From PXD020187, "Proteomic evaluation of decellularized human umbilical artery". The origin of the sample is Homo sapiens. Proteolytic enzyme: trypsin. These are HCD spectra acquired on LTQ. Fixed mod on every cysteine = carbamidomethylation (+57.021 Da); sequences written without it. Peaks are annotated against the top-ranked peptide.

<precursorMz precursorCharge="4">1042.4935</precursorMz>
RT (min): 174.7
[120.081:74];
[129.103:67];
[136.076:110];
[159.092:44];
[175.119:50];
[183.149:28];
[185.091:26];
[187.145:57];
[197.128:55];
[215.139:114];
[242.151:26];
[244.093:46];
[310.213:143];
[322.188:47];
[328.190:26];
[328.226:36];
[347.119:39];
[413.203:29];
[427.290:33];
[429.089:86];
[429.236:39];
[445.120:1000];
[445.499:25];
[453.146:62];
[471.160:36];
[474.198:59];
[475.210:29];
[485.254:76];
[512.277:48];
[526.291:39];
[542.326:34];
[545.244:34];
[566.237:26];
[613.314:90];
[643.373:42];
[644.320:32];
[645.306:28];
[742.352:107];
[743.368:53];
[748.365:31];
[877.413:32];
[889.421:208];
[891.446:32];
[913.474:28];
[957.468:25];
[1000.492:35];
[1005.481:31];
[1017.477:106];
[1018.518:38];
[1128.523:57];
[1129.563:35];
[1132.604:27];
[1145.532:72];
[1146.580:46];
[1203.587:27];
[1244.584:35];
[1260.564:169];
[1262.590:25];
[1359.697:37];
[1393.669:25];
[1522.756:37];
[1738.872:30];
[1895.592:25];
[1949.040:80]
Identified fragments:
889.421  y6+
1260.564  y9+
310.213  b3-H2O+
215.139  b2+
136.076  imm Y
742.352  y5+
1017.477  y7+
613.314  y4+
485.254  y3+
120.081  imm F
1145.532  y8+
474.198  internal PGFGD
1128.523  y8-NH3+
187.145  a2+
197.128  b2-H2O+
175.119  y1+
322.188  y2+
244.093  internal DQ
159.092  imm W
643.373  b6+
429.236  internal TIVD
347.119  internal CW
328.226  b3+
542.326  b5+
427.290  b4+
413.203  internal VDTP
475.210  internal CWK
Proposed peptides:
1) LTIVDTPGFGDAVNNTECWKPITDYVDQQFEQYFR, highly likely
Modifications: only the fixed ones
Elemental formula: C188H272N46O60S
Calculated monoisotopic mass: 4165.9368 Da
Mass error: +2.0 ppm
Cleavages seen: 14 of 34
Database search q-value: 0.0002
Protein: Septin-5 (SEPTIN5, Q99719)
Protein positions: 104-138
Organism: Homo sapiens
Neutral mass: 4165.945 Da